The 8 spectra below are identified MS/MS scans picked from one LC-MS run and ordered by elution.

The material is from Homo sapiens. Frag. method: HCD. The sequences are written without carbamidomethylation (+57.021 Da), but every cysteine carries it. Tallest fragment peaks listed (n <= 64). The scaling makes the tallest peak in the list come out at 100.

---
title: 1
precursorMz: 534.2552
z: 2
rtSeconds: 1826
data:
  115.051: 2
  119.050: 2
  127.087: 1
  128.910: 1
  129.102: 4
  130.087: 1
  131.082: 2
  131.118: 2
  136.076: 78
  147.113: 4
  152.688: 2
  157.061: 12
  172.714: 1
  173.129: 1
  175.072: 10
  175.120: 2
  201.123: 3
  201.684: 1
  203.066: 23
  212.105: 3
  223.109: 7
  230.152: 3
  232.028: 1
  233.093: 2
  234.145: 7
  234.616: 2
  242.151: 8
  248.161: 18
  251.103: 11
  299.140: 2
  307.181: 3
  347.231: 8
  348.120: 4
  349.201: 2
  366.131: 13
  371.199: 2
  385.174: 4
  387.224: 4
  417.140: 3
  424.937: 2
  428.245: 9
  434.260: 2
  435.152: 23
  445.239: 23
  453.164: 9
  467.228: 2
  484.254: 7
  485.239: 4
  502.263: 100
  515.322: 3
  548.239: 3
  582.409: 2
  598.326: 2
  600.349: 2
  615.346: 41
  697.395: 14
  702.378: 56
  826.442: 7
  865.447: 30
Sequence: SDYSIGPNSK
Estimated probability: 99%
Fragment matches:
- y5, 502.263
- immonium Y, 136.076
- y7, 702.378
- y6, 615.346
- y8, 865.447
- b2, 203.066
- y4, 445.239
- b4-H2O, 435.152
- b3, 366.131
- internal YS, 251.103
- a2, 175.072
- b4, 453.164
- internal YS-CO, 223.109
- y5-H2O, 484.254
- y2, 234.145
- b3-H2O, 348.120
- y1, 147.113
- y1-H2O, 129.102
- y5-NH3, 485.239
- internal PN, 212.105
- b5-H2O, 548.239
- internal SI, 201.123
- y6-NH3, 598.326
- internal YS-H2O, 233.093
- internal SI-CO, 173.129
- y1-NH3, 130.087

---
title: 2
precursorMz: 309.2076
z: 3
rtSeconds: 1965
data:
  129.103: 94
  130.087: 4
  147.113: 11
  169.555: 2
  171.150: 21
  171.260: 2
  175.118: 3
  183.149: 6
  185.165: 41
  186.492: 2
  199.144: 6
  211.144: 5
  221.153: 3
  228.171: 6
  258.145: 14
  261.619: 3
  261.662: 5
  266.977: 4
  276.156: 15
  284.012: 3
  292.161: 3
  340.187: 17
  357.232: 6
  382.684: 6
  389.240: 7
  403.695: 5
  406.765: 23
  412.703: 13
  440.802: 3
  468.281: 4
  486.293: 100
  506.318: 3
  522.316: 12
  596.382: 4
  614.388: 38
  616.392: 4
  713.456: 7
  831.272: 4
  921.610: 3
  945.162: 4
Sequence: LVVKPLEK
Estimated probability: 99%
Fragment matches:
- y4, 486.293
- y1-H2O, 129.103
- a2, 185.165
- y5, 614.388
- y7++, 406.765
- internal VV-CO, 171.150
- internal PLE, 340.187
- y2, 276.156
- y2-H2O, 258.145
- y1, 147.113
- y6, 713.456
- y3, 389.240
- internal VK, 228.171
- y6++, 357.232
- internal VV, 199.144
- internal PL-CO, 183.149
- internal PL, 211.144
- y5-H2O, 596.382
- y4-H2O, 468.281
- y1-NH3, 130.087

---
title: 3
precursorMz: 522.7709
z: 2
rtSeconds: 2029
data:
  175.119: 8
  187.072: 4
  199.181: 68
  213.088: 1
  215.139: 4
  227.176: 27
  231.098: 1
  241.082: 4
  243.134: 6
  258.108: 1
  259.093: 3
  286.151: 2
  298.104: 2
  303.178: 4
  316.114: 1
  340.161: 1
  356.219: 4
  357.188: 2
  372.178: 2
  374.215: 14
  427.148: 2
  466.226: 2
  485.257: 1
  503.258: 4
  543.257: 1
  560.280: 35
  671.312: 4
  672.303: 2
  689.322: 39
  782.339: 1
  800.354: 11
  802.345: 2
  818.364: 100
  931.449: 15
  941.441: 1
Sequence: LLEEGEAQR
Estimated probability: 99%
Fragment matches:
- y7, 818.364
- a2, 199.181
- y6, 689.322
- y5, 560.280
- b2, 227.176
- y8, 931.449
- y3, 374.215
- y7-H2O, 800.354
- y1, 175.119
- internal LE, 243.134
- b3, 356.219
- internal EG, 187.072
- internal LE-CO, 215.139
- y2, 303.178
- internal EE-H2O, 241.082
- y4, 503.258
- internal EE, 259.093
- y3-NH3, 357.188
- y8++, 466.226
- y2-NH3, 286.151
- internal EEG-H2O, 298.104
- internal LEE, 372.178
- b4, 485.257
- internal GEA, 258.108
- internal EE-CO, 231.098
- y5-NH3, 543.257
- internal EEG, 316.114

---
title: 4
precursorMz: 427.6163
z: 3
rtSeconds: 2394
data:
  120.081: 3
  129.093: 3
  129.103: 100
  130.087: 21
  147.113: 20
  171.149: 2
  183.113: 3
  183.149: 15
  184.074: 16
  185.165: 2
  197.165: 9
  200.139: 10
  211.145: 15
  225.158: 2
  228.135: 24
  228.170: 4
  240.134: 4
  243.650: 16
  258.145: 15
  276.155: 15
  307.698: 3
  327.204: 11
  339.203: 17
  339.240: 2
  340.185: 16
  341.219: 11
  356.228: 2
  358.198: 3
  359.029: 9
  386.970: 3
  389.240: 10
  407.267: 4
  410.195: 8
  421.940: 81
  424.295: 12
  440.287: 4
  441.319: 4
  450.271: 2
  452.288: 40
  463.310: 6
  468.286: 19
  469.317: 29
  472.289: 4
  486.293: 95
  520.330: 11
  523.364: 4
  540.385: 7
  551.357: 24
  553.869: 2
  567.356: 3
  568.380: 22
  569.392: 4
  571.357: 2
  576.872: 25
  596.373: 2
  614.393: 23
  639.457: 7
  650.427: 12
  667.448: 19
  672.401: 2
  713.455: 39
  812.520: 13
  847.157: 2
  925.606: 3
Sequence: KLNLVVKPLEK
Estimated probability: 99%
Fragment matches:
- y1-H2O, 129.103
- y4, 486.293
- p-NH3+++, 421.940
- b4-NH3, 452.288
- y6, 713.455
- b4, 469.317
- y10++, 576.872
- internal LN, 228.135
- b5-NH3, 551.357
- y5, 614.393
- b5, 568.380
- y1-NH3, 130.087
- y1, 147.113
- b6, 667.448
- y4-H2O, 468.286
- b3-NH3, 339.203
- internal PLE, 340.185
- y4++, 243.650
- y2-H2O, 258.145
- internal PL, 211.145
- internal PL-CO, 183.149
- y2, 276.155
- y7, 812.520
- internal VVKP, 424.295
- b6-NH3, 650.427
- internal NLV, 327.204
- internal LNL, 341.219
- y9++, 520.330
- y3, 389.240
- internal LN-CO, 200.139
- a6, 639.457
- a5, 540.385
- y8++, 463.310
- internal VK, 228.170
- internal LNLV, 440.287
- a4, 441.319
- y8, 925.606
- y5++, 307.698
- b3, 356.228
- internal KPL, 339.240
- y5-H2O, 596.373
- b2-NH3, 225.158

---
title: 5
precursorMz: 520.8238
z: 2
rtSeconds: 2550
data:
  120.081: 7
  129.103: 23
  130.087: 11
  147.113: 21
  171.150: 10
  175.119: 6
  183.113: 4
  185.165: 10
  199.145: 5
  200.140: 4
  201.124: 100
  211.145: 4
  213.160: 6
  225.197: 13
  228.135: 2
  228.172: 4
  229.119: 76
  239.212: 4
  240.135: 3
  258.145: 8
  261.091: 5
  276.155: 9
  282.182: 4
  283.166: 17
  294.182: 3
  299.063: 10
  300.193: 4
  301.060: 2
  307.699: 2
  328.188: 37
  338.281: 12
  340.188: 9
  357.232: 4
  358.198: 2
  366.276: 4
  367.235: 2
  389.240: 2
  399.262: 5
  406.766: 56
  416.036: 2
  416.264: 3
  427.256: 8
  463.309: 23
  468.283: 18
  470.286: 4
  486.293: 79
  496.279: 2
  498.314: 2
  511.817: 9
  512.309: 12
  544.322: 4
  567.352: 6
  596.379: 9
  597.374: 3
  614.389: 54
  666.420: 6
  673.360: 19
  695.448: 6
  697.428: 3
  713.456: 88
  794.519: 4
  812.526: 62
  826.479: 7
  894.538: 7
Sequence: N(deam)LVVKPLEK
Estimated probability: 99%
Fragment matches:
- a2, 201.124
- y6, 713.456
- y4, 486.293
- b2, 229.119
- y7, 812.526
- y7++, 406.766
- y5, 614.389
- b3, 328.188
- y1-H2O, 129.103
- y8++, 463.309
- y1, 147.113
- y4-H2O, 468.283
- p-NH3++, 512.309
- y1-NH3, 130.087
- internal VV-CO, 171.150
- internal LV-CO, 185.165
- y5-H2O, 596.379
- internal PLE, 340.188
- p-H2O++, 511.817
- y2, 276.155
- y2-H2O, 258.145
- b4, 427.256
- b8, 894.538
- internal LV, 213.160
- y6-H2O, 695.448
- internal VV, 199.145
- a4, 399.262
- y7-H2O, 794.519
- y6++, 357.232
- internal VK, 228.172
- internal PL, 211.145
- a3, 300.193
- y5++, 307.699
- y3, 389.240

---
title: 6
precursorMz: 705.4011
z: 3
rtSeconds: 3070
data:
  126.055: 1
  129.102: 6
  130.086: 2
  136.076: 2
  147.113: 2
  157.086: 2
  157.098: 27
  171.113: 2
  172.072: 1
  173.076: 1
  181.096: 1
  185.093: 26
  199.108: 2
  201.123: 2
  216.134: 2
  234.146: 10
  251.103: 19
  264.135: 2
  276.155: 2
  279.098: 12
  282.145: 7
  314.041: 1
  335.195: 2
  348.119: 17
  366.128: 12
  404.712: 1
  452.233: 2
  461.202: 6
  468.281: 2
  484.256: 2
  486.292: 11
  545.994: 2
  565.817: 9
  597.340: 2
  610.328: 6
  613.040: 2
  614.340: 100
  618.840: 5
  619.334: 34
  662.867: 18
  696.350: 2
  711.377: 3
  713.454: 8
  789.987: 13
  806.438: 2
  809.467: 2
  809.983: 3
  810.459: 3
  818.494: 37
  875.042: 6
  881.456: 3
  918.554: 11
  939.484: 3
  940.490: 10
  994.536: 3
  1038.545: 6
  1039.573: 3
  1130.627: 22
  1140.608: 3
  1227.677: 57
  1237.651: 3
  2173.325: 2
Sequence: DYSIGPNSKLNLVVKPLEK
Estimated probability: 90%
Fragment matches:
- y15++, 818.494
- a2, 251.103
- b3-H2O, 348.119
- y14++, 789.987
- b3, 366.128
- b2, 279.098
- y17++, 918.554
- y4, 486.292
- y6, 713.454
- y16++, 875.042
- b4-H2O, 461.202
- y1-H2O, 129.102
- y15-NH3++, 809.983
- y1-NH3, 130.086
- b15-NH3++, 806.438
- y4-H2O, 468.281
- immonium Y, 136.076
- y2, 276.155
- y1, 147.113

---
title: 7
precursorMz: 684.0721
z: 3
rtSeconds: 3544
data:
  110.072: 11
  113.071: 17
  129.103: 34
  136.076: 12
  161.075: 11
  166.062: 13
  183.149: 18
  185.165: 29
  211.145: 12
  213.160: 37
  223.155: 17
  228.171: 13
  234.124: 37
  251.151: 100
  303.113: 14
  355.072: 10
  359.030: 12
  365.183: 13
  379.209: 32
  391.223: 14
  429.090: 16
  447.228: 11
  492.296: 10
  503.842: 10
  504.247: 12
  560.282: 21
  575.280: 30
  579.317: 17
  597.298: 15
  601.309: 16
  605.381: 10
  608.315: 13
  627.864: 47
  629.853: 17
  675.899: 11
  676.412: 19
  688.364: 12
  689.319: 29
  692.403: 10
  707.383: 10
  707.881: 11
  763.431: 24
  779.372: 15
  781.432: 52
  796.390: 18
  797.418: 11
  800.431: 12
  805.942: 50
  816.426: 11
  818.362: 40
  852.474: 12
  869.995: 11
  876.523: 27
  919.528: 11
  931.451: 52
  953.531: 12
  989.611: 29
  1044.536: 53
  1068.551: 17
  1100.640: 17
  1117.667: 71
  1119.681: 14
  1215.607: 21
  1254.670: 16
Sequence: LVVKPLEKVLLEEGEAQR
Estimated probability: 90%
Fragment matches:
- y9, 1044.536
- y8, 931.451
- y14++, 805.942
- y7, 818.362
- b2, 213.160
- a2, 185.165
- y6, 689.319
- y5, 560.282
- y11-NH3, 1254.670
- y15++, 869.995
- y16++, 919.528
- y14-NH3++, 797.418
- b9++, 503.842
Probable co-eluting peptide: GMNFSVVVFDTAPTGHTLR [z=3] - b3 303.113, y7 781.432, y8 852.474, y10 1068.551

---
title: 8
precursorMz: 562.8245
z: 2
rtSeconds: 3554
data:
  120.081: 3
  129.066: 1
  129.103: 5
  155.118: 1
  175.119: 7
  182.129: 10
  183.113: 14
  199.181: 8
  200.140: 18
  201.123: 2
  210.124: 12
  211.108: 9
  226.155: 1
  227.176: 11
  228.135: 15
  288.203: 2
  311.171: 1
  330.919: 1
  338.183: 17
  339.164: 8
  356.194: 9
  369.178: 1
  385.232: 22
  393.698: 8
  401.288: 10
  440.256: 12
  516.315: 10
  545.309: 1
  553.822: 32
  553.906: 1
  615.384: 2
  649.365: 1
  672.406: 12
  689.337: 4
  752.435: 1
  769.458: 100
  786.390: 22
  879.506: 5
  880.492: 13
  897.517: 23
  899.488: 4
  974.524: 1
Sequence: QVQPGVDIIR
Estimated probability: 99%
Fragment matches:
- y7, 769.458
- p-H2O++, 553.822
- y8, 897.517
- y7++, 385.232
- a2, 200.140
- b3-H2O, 338.183
- b2, 228.135
- y8-NH3, 880.492
- y6, 672.406
- y8-H2O++, 440.256
- b2-H2O, 210.124
- internal II, 227.176
- y3, 401.288
- y4, 516.315
- b2-NH3, 211.108
- b3, 356.194
- b3-NH3, 339.164
- internal II-CO, 199.181
- y1, 175.119
- y8-H2O, 879.506
- y2, 288.203
- y5, 615.384
- internal PGVD, 369.178
- y7-NH3, 752.435